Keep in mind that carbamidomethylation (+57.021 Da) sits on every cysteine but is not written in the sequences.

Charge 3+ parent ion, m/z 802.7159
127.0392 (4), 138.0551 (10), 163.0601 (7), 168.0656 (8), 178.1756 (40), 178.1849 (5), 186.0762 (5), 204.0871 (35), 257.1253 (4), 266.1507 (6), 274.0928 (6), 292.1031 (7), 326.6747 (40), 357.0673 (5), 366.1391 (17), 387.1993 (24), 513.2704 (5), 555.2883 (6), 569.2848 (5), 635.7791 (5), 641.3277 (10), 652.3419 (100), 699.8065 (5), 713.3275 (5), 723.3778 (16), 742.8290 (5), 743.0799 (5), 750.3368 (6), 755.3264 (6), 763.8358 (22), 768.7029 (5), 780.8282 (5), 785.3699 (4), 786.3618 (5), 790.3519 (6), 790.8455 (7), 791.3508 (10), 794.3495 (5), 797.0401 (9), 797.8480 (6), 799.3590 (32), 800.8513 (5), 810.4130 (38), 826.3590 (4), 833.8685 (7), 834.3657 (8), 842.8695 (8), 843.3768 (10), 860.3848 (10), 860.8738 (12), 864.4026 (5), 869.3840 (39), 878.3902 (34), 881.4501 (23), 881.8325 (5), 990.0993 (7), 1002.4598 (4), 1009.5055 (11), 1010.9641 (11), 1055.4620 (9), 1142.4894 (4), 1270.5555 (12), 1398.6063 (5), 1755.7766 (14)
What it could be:
  VSHVCSQTNGAGAQQASAPPAPDR | 90%
Modifications: only the fixed ones; Intensity explained: 43%; Protein: Leucine-rich repeat and fibronectin type III domain-containing protein 1 (Lrfn1, Q2WF71); Protein positions: 580-603; Taxon: Mus musculus; Measured neutral mass: 2405.126 Da; Order not shown by the fragments: V1-A13, P20-A21, P22-R24
Peak annotations: y(3) 387.1993; y(5) 555.2883; y(6) 652.3419; y(6)(2+) 326.6747; y(7) 723.3778; y(8) 810.4130; y(9) 881.4501; y(10) 1009.5055; y(11)(2+) 569.2848; b(16)-17(2+) 790.3519; b(17)-17(2+) 833.8685; b(18)-17(2+) 869.3840; precursor-17(3+) 797.0401; QQ internal 257.1253; APP internal 266.1507; b(17)-17(2+) M+1 834.3657

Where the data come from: The sample: organism: Mus musculus; material: brain; treatment: hexosaminidase. Enzyme: trypsin. The fragmentation method was HCD, and the measurements were made on Orbitrap Fusion Lumos.